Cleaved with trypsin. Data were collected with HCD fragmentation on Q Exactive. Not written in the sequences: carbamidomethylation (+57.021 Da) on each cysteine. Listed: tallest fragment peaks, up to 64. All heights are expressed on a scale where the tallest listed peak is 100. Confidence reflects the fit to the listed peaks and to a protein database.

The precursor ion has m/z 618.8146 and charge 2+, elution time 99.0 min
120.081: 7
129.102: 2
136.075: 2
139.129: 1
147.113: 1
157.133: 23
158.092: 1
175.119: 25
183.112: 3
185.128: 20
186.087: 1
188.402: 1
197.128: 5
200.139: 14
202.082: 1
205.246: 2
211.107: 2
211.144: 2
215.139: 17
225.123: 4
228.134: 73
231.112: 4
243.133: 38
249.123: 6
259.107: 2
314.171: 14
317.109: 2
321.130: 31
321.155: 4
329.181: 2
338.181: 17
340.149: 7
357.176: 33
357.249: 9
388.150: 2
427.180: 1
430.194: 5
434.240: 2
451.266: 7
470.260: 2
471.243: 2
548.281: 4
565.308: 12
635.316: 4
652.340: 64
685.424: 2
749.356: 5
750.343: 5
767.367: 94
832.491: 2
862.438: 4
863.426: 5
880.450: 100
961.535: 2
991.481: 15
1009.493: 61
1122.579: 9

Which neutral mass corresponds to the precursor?
That works out to 1235.615 Da: (m/z − 1.00728) × 2.

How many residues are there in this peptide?
10 amino acid residues.

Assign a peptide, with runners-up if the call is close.
(+43.01)-ALELDSNLYR 85%; or something unlisted 15%

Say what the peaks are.
880.450 is y7; 767.367 is y6; 228.134 is b2; 652.340 is y5; 1009.493 is y8; 243.133 is int. LE; 357.176 is b3; 175.119 is y1; 215.139 is int. LE-CO; 338.181 is y2; 991.481 is y8-H2O; 200.139 is a2; 565.308 is y4; 1122.579 is y9; 451.266 is y3; 430.194 is int. LDSN; 863.426 is y7-NH3; 750.343 is y6-NH3; 749.356 is y6-H2O; 635.316 is y5-NH3; 321.155 is y2-NH3; 862.438 is y7-H2O; 548.281 is y4-NH3; 225.123 is int. LE-H2O; 329.181 is a3; 136.075 is Y immonium; 317.109 is int. DSN; 471.243 is int. LELD; 470.260 is b4; 434.240 is y3-NH3; 202.082 is int. SN; 158.092 is y1-NH3

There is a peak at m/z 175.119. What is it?
The peak at m/z 175.119 is y1: the last residue (R), charge 1+.

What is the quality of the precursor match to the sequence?
Theoretical m/z 618.8146; mass error 0.0 ppm.

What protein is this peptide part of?
Myosin-9 (MYH9, P35579), residues 746 to 755.